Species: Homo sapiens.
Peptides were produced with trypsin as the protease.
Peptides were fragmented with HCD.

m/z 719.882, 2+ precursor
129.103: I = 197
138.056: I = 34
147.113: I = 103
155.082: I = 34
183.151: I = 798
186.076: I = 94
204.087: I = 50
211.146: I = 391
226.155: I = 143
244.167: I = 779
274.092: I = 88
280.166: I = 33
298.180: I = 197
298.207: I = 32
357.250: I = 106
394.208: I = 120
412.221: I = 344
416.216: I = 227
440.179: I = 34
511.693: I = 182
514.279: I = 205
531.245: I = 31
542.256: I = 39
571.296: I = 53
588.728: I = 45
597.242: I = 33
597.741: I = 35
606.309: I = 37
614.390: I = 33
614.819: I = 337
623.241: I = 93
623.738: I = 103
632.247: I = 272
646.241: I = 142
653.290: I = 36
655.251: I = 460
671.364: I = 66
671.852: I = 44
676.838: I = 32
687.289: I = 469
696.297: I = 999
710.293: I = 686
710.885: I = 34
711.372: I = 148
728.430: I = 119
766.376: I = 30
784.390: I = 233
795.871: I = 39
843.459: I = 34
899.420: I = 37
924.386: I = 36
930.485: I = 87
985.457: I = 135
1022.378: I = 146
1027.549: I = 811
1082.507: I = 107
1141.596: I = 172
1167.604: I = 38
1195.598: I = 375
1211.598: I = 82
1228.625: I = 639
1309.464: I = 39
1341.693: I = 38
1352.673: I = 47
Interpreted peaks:
y(1)-H2O: 129.10
y(1): 147.11
a(2): 183.15
b(2): 211.15
y(2)-H2O: 226.16
y(2): 244.17
b(3)-H2O: 280.17
b(3): 298.18
y(3): 357.25
b(4)-H2O: 394.21
b(4): 412.22
y(9)++: 514.28
int PSDNK: 542.26
y(10)++: 571.30
y(11)-NH3++: 606.31
y(5): 614.39
y(11)++: 614.82
y(12)++: 671.36
precursor-H2O++: 710.89
precursor-NH3++: 711.37
y(6): 728.43
y(7): 843.46
y(8): 930.49
y(9): 1027.55
b(10): 1082.51
y(10): 1141.60
a(11): 1167.60
b(11): 1195.60
y(11)-NH3: 1211.60
y(11): 1228.63
y(12): 1341.69
Match: PISNPSDNKELPK
Probability correct: 99%
Matched intensity: 57% | Cleavages seen: 11 of 12 | Organism: Homo sapiens | Precursor neutral mass: 1437.749 Da | Order not shown by the fragments: K9-E10